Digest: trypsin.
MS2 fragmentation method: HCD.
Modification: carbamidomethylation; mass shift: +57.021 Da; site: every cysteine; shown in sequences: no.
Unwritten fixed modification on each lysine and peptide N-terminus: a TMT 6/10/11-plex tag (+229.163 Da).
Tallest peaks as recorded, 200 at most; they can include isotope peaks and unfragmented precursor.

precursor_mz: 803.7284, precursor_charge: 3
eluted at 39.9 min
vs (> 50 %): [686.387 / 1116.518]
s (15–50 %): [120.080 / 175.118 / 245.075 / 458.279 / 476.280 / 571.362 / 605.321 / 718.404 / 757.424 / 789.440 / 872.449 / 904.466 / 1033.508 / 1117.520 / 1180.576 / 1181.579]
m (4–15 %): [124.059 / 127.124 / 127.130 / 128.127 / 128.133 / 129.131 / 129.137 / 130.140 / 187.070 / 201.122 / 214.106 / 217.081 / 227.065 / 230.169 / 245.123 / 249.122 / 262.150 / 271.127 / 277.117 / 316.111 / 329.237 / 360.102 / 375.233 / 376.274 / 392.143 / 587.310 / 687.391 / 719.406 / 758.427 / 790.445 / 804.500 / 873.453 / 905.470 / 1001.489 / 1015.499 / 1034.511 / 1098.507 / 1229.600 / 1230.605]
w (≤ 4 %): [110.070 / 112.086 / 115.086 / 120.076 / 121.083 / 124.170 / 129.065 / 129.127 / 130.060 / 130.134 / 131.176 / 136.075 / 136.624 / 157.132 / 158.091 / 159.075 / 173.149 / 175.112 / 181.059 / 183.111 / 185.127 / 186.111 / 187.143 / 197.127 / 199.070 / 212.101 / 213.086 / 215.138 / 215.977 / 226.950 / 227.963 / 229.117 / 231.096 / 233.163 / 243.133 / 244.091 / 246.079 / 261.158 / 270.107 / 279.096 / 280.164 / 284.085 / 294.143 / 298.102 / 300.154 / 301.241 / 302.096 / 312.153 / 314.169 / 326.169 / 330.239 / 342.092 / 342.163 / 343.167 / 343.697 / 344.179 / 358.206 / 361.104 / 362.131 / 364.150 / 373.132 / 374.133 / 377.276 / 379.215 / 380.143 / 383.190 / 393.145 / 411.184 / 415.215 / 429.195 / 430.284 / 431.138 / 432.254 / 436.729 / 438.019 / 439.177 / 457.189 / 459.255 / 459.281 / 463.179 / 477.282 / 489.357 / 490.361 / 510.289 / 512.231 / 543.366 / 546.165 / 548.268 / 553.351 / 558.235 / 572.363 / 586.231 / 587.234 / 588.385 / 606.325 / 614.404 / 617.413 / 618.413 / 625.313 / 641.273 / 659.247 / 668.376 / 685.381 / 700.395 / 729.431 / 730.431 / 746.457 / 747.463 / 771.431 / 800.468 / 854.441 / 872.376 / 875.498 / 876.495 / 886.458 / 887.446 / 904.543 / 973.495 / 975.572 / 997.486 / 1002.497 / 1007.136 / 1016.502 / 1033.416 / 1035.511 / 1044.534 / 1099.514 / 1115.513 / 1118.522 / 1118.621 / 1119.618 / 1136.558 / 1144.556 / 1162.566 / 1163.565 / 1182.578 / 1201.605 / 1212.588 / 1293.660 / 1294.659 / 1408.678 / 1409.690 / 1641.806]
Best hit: VELDADEDIFEDALETISR
ID confidence: 99%
Chemical formula: C101[13C]4H166N23[15N]O40 | Theoretical neutral mass: 2408.1798 Da | Neutral mass: 2408.163 Da
Fragment annotation:
b8	1116.518
b4	686.387
immonium F	120.080
b6	872.449
b8 isotope	1117.520
y10	1180.576
y8	904.466
y7	789.440
b5	757.424
y9	1033.508
y5	605.321
y4	476.280
internal DE	245.075
b2	458.279
y6	718.404
b3	571.362
y1	175.118
y10 isotope	1181.579
b4 isotope	687.391
b6 isotope	873.453
b9	1229.600
b1	329.237
y2	262.150
internal FE	277.117
internal FED	392.143
y2-NH3	245.123
y9 isotope	1034.511
y8 isotope	905.470
reporter ion	129.137
b7	1001.489
whole tag	230.169
reporter ion	127.130
internal FE-CO	249.122
internal DA	187.070
reporter ion	129.131
b8-H2O	1098.507
reporter ion	130.140
internal DE-H2O	227.065
y7 isotope	790.445
reporter ion	127.124
y3	375.233
internal IS	201.122
internal DED	360.102
reporter ion	128.127
b5 isotope	758.427
b9 isotope	1230.605
internal ADE	316.111
y5-H2O	587.310
y9-H2O	1015.499
internal DE-CO	217.081
y6 isotope	719.406
reporter ion	128.133
a1	301.241
y5 isotope	606.325
internal EL	243.133
reporter ion	130.134
internal DED-H2O	342.092
internal DA-CO	159.075
internal TI-CO	187.143
internal LET-H2O	326.169
internal LD	229.117
y1-NH3	158.091
internal LDA	300.154
b7 isotope	1002.497
b8 2nd isotope	1118.522
b2 isotope	459.281
y10-H2O	1162.566
b3 isotope	572.363
internal AL-CO	157.132
internal FEDA	463.179
a3	543.366
internal ET-H2O	213.086
a7	973.495
y8-H2O	886.458
b6-H2O	854.441
internal TI	215.138
y9-H2O isotope	1016.502
a9	1201.605
y7-H2O	771.431
a2	430.284
internal AL	185.127
a5	729.431
immonium F isotope	121.083
internal ADE-H2O	298.102
internal FED-H2O	374.133
internal ELDA	429.195
internal LET	344.179
internal IF-CO	233.163
y3-NH3	358.206
y4 isotope	477.282
y11	1293.660
y10-H2O isotope	1163.565
internal DAD	302.096
internal TI-H2O	197.127
b8-H2O isotope	1099.514
internal FED isotope	393.145
internal ET	231.096
b4-H2O	668.376
b3-H2O	553.351
immonium R-NH3	112.086
internal DADE	431.138
internal IF	261.158
internal IS-H2O	183.111
y12	1408.678
y4-NH3	459.255
y8-NH3	887.446
y11 isotope	1294.659
y9 2nd isotope	1035.511
internal ALE	314.169
y6-H2O	700.395
internal DE isotope	246.079
reporter ion	129.127
b1 isotope	330.239
internal DED isotope	361.104
y12 isotope	1409.690
internal ALET	415.215
y10 2nd isotope	1182.578
a5 isotope	730.431